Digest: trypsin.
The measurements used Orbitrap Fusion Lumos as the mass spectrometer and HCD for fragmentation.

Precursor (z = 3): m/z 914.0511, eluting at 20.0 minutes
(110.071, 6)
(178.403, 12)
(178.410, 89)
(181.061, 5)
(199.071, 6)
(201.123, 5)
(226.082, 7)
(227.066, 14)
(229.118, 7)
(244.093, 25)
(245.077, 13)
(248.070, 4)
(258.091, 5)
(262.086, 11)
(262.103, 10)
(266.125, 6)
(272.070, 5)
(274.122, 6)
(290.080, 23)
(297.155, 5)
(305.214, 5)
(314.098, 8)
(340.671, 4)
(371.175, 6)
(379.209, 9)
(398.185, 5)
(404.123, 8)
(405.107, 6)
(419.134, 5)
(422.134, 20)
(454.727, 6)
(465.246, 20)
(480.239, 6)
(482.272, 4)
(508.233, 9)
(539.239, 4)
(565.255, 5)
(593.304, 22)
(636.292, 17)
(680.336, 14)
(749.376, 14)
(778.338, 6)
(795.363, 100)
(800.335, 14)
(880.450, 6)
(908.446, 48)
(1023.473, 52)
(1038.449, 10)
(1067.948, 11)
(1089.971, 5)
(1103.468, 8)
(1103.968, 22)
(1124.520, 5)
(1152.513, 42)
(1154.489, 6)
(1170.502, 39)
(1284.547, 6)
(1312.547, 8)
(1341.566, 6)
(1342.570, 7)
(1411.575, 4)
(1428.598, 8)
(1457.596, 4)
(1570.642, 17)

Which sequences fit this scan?
[+304.2071]-C[+57.0215]QSDIDEC[+57.0215]SGNPC[+57.0215]LHGALC[+57.0215]EN
Est. probability: 99%

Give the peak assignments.
- b4, 795.36
- b6, 1023.47
- b5, 908.45
- b7, 1152.51
- y10, 1170.50
- y2-H2O, 244.09
- internal-EC[+57.0215], 290.08
- b2, 593.30
- y3, 422.13
- b1, 465.25
- b11, 1570.64
- internal-PC[+57.0215]LHGA, 636.29
- y7, 800.34
- b3, 680.34
- y2-NH3, 245.08
- internal-EC[+57.0215]-CO, 262.09
- b16++, 1067.95
- y2, 262.10
- internal-PC[+57.0215]LH, 508.23
- internal-LHGA, 379.21
- y3-H2O, 404.12
- b17++, 1103.47
- b8, 1312.55
- y13, 1428.60
- internal-DI, 229.12
- y12 isotope, 1342.57
- y12, 1341.57
- internal-HGA, 266.13
- y3-NH3, 405.11
- internal-C[+57.0215]L, 274.12
- y11, 1284.55
- a5, 880.45
- H immonium, 110.07
- internal-PC[+57.0215]L, 371.18
- b4-NH3, 778.34
- internal-DI-CO, 201.12
- internal-PC[+57.0215]LHG, 565.26
- internal-PC[+57.0215], 258.09
- internal-C[+57.0215]SGN, 419.13
- internal-EC[+57.0215]-H2O, 272.07
- a7, 1124.52
- intact tag, 305.21
- internal-C[+57.0215]S, 248.07
- y13-NH3, 1411.58

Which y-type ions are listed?
y2, y3, y7, y10, y11, y12 and y13.

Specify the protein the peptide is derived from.
Protocadherin Fat 1 (FAT1, Q14517), residues 4124 to 4144.

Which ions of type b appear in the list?
b1, b2, b3, b4, b5, b6, b7, b8, b11, b16 and b17.